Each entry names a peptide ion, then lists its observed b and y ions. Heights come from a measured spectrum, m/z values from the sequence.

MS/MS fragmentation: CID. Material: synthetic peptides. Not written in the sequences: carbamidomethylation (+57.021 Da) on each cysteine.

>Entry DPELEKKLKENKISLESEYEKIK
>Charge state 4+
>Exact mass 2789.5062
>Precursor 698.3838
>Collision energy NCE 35
#1 (213.0870;1) = b2
#2 (227.4708;5) = y5^3
#3 (259.1708;1) = y4^2
#4 (260.1969;4) = y2
#5 (270.4850;1) = y6^3
#6 (280.8203;1) = b7^3
#7 (299.4956;1) = y7^3
#8 (340.7025;4) = y5^2
#9 (342.1296;9) = b3
#10 (380.2045;1) = y9^3
#11 (388.2918;8) = y3
#12 (404.2274;1) = b10^3
#13 (405.2238;1) = y6^2
#14 (409.2152;2) = y10^3
#15 (420.7267;1) = b7^2
#16 (442.2418;1) = b11^3
#17 (446.9099;1) = y11^3
#18 (448.7398;14) = y7^2
#19 (455.2137;4) = b4
#20 (477.2687;1) = b8^2
#21 (484.9401;5) = b12^3
#22 (489.6082;1) = y12^3
#23 (513.2611;10) = y8^2
#24 (517.3344;14) = y4
#25 (522.6348;3) = b13^3
#26 (527.6225;1) = y13^3
#27 (541.3162;12) = b9^2
#28 (551.6454;15) = b14^3
#29 (584.2562;14) = b5
#30 (589.3401;7) = b15^3
#31 (605.8375;7) = b10^2
#32 (613.3192;22) = y10^2
#33 (613.3350;22) = y15^3
#34 (632.3543;17) = b16^3
#35 (651.0297;12) = y16^3
#36 (661.3650;21) = b17^3
#37 (669.8612;999) = y11^2
#38 (680.3978;44) = y5
#39 (704.3792;4) = b18^3
#40 (712.3512;5) = b6
#41 (726.9065;12) = b12^2
#42 (733.9087;3) = y12^2
#43 (736.4264;40) = y18^3
#44 (758.7336;7) = b19^3
#45 (779.4406;29) = y19^3
#46 (783.4485;8) = b13^2
#47 (790.9302;7) = y13^2
#48 (809.4404;18) = y6
#49 (826.9645;9) = b14^2
#50 (840.4462;9) = b7
#51 (844.4462;31) = b21^3
#52 (855.4514;29) = y14^2
#53 (883.5065;12) = b15^2
#54 (892.5004;10) = y22^3
#55 (896.4724;37) = y7
#56 (919.4989;8) = y15^2
#57 (948.0278;20) = b16^2
#58 (953.5302;3) = b8
#59 (976.0410;6) = y16^2
#60 (991.5439;1) = b17^2
#61 (1025.5150;15) = y8
#62 (1040.0884;4) = y17^2
#63 (1056.0652;5) = b18^2
#64 (1081.6252;3) = b9
#65 (1137.5968;4) = b19^2
#66 (1138.5990;5) = y9
#67 (1168.6572;1) = y19^2
#68 (1202.1182;8) = b20^2
#69 (1210.6677;1) = b10
#70 (1225.6311;8) = y10
#71 (1266.1656;3) = b21^2
#72 (1322.7076;1) = b22^2
#73 (1324.7107;1) = b11
#74 (1338.7151;1) = y11
#75 (1766.0059;1) = b15

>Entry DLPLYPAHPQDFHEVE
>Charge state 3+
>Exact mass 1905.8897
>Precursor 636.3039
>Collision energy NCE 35
#1 (229.1183;37) = b2
#2 (247.1288;5) = y2
#3 (257.1188;1) = y4^2
#4 (326.1711;23) = b3
#5 (330.6530;3) = y5^2
#6 (376.1714;9) = y3
#7 (388.1665;2) = y6^2
#8 (439.2551;32) = b4
#9 (452.1958;2) = y7^2
#10 (454.2372;11) = b8^2
#11 (500.7222;12) = y8^2
#12 (513.2303;9) = y4
#13 (602.3184;41) = b5
#14 (653.2966;100) = y11^2
#15 (660.2988;13) = y5
#16 (734.8282;341) = y12^2
#17 (766.3701;24) = b13^2
#18 (770.4083;9) = b7
#19 (775.3257;40) = y6
#20 (791.3702;186) = y13^2
#21 (830.8914;9) = b14^2
#22 (839.8966;999) = y14^2
#23 (880.4255;40) = b15^2
#24 (896.4387;4) = y15^2
#25 (903.3843;4) = y7
#26 (907.4672;3) = b8
#27 (1000.4371;4) = y8
#28 (1004.5200;2) = b9
#29 (1132.5786;1) = b10
#30 (1137.4960;1) = y9
#31 (1208.5331;1) = y10
#32 (1247.6055;1) = b11
#33 (1305.5858;1) = y11

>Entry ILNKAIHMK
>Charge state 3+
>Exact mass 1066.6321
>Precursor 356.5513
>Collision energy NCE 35
#1 (147.1128;52) = y1
#2 (208.1097;21) = y3^2
#3 (227.1754;80) = b2
#4 (235.1603;6) = b4^2
#5 (264.6518;7) = y4^2
#6 (270.6788;20) = b5^2
#7 (278.1533;97) = y2
#8 (300.1703;31) = y5^2
#9 (327.2209;22) = b6^2
#10 (364.2178;24) = y6^2
#11 (395.7503;35) = b7^2
#12 (415.2122;60) = y3
#13 (421.2393;583) = y7^2
#14 (461.2706;78) = b8^2
#15 (469.3133;203) = b4
#16 (477.7813;999) = y8^2
#17 (528.2963;22) = y4
#18 (540.3504;17) = b5
#19 (599.3334;52) = y5
#20 (653.4344;4) = b6
#21 (727.4283;9) = y6
#22 (790.4934;1) = b7
#23 (841.4713;1) = y7